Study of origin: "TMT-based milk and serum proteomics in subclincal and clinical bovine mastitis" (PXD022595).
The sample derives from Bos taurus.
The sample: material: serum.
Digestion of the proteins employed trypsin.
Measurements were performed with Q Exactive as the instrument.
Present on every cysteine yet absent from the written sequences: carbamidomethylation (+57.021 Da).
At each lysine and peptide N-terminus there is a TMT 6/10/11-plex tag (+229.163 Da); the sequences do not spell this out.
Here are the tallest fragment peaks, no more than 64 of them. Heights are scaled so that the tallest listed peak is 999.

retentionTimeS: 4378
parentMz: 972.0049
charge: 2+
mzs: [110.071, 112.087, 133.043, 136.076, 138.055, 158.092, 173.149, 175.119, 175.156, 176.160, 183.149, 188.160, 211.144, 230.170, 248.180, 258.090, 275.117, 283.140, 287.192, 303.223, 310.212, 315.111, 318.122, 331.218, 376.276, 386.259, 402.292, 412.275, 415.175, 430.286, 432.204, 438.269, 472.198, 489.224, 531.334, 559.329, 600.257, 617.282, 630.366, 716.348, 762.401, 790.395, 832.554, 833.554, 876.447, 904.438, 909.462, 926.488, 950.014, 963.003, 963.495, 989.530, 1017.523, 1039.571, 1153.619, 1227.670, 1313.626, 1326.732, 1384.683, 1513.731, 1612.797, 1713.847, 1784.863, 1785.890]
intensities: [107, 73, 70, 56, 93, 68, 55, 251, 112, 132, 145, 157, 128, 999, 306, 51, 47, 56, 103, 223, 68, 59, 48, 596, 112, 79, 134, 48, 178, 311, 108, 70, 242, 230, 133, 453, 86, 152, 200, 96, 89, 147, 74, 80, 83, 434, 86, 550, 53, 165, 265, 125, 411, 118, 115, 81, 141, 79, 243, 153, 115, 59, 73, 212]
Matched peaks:
ion	m/z
imm(R-NH3)	112.087
imm(C(cam))	133.043
y1-NH3+	158.092
y1+	175.119
int LP-CO	183.149
int LP	211.144
tag ion	230.170
int PC	258.090
int QGP	283.140
a1+	303.223
int PIV	310.212
int GPC	315.111
y2-NH3+	318.122
b1+	331.218
a2+	402.292
b2-H2O+	412.275
y3-NH3+	415.175
b2+	430.286
y3+	432.204
int NLPI	438.269
y4-NH3+	472.198
y4+	489.224
a3+	531.334
b3+	559.329
y5-NH3+	600.257
y5+	617.282
b4+	630.366
y6+	716.348
a5+	762.401
b5+	790.395
a6+	876.447
b6+	904.438
y8-NH3+	909.462
y8+	926.488
precursor-H2O++	963.003
precursor-NH3++	963.495
a7+	989.530
b7+	1017.523
y9+	1039.571
y10+	1153.619
b9+	1227.670
b10+	1326.732
y12+	1384.683
y13+	1513.731
y14+	1612.797
Best candidate: TVEACNLPIVQGPCR
P(correct): 99%
Elemental formula: C79[13C]4H140N23[15N]O25S2 | Calculated monoisotopic mass: 1941.9967 Da | Precursor mass error: -0.8 ppm | Share of listed intensity explained: 81% | Residues whose order the peaks leave open: P8-I9, P13-C14